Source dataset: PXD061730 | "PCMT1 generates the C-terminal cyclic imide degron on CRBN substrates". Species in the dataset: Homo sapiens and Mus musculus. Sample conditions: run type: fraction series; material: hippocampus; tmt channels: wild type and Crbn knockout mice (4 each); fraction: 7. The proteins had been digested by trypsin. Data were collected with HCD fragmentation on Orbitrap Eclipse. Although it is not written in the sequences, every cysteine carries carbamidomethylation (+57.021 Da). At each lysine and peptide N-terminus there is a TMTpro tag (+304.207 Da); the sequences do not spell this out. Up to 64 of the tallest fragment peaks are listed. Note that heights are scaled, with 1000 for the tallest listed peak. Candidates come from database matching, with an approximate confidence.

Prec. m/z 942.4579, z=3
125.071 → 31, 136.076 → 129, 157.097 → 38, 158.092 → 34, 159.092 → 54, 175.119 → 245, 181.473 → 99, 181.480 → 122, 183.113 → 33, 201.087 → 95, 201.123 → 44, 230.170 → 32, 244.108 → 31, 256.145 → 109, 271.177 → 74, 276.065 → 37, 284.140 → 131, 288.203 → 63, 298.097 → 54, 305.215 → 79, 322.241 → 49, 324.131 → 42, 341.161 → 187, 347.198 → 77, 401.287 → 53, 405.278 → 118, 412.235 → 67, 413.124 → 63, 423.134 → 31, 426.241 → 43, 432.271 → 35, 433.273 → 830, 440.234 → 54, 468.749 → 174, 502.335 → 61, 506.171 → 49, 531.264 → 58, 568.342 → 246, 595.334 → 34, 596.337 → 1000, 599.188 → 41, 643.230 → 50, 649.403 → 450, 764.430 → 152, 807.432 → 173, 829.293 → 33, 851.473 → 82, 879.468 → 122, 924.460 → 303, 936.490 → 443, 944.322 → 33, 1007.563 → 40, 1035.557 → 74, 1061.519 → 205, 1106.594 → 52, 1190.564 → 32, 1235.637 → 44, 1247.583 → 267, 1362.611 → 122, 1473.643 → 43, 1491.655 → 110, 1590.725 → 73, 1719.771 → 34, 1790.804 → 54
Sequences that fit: {"QYPWGVAEVEN[+0.9840]GEHCDFTILR": "almost certain, 99%"}
Monoisotopic mass: 2824.3451 Da
Matched intensity: 84%
Fragment assignments: 136.076 (Imm-Y), 157.097 (int(GV)), 158.092 (y1-17), 159.092 (Imm-W), 175.119 (y1), 201.087 (int(AE)), 244.108 (int(WG)), 256.145 (int(PW-28)), 271.177 (y2-17), 276.065 (int(CD)), 284.140 (int(PW)), 288.203 (y2), 298.097 (int(HC)), 305.215 (tag ion), 324.131 (int(GEH)), 341.161 (int(PWG)), 401.287 (y3), 405.278 (a1), 413.124 (int(HCD)), 423.134 (int(CDF)), 433.273 (b1), 502.335 (y4), 531.264 (y8^2+), 568.342 (a2), 596.337 (b2), 649.403 (y5), 764.430 (y6), 851.473 (a4), 879.468 (b4), 924.460 (y7), 936.490 (b5), 1007.563 (a6), 1035.557 (b6), 1061.519 (y8), 1106.594 (b7), 1190.564 (y9), 1235.637 (b8), 1247.583 (y10), 1362.611 (y11), 1473.643 (y12-18), 1491.655 (y12), 1590.725 (y13), 1719.771 (y14), 1790.804 (y15)